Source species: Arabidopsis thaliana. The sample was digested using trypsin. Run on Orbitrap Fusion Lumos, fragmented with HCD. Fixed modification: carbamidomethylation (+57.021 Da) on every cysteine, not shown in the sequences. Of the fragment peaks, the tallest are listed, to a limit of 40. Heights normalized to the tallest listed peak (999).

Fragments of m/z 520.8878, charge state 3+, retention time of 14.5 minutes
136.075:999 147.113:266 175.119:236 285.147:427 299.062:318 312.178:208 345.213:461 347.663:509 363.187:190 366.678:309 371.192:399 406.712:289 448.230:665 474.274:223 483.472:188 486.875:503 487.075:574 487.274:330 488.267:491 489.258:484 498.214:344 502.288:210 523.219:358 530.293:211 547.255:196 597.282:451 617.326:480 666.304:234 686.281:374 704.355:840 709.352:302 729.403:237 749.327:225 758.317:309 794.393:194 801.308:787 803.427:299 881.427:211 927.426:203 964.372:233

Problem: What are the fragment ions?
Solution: 147.113 (y1 +K), 363.187 (y3 +TD), 523.219 (y4 +C), 686.281 (y5 +Y), 801.308 (y6 +D), 964.372 (y7 +Y), 498.214 (b4), 597.282 (b5 +V), 136.075 (imm Y)

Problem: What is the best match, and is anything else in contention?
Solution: {"VNHM[Oxidation]VYDYCTDK": 0.99}